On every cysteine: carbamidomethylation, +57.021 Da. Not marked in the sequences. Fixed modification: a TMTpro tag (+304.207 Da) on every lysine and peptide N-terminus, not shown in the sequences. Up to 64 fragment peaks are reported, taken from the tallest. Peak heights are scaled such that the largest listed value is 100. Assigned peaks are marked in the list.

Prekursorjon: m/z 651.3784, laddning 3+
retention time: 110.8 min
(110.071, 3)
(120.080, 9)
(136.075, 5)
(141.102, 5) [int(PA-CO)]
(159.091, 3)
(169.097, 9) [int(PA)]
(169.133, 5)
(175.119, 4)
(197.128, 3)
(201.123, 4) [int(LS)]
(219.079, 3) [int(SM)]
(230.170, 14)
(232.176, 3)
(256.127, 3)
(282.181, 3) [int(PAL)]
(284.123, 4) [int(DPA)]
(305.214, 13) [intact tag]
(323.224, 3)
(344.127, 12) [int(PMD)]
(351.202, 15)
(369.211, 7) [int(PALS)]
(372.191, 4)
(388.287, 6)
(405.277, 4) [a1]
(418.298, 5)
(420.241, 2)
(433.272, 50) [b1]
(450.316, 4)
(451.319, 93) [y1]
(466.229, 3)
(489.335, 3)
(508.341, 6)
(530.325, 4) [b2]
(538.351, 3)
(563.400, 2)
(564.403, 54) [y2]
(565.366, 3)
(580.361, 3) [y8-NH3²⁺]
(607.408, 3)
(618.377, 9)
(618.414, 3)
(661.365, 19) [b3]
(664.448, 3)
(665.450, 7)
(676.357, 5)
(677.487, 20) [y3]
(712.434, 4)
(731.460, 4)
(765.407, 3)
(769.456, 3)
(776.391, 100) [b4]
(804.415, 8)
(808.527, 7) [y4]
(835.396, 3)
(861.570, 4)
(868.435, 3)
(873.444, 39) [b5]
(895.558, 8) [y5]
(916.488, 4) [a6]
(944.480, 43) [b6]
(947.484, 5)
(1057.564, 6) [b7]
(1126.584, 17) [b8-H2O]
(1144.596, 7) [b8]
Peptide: QPMDPALSMLIK
Conf.: 99%
Monoisotopic mass: 1951.1132 Da
Precursor error: +0.1 ppm
Cleavages seen: 11 of 11
Protein's organism: Mus musculus
Order taken from the database: none

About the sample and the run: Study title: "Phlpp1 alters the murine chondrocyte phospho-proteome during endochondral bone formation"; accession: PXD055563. Species: Mus musculus. Conditions of this sample: material: chondrocytes; extract: total protein (unenriched); fraction: 01. enzyme=trypsin. The instrument in this experiment was Orbitrap Fusion Lumos.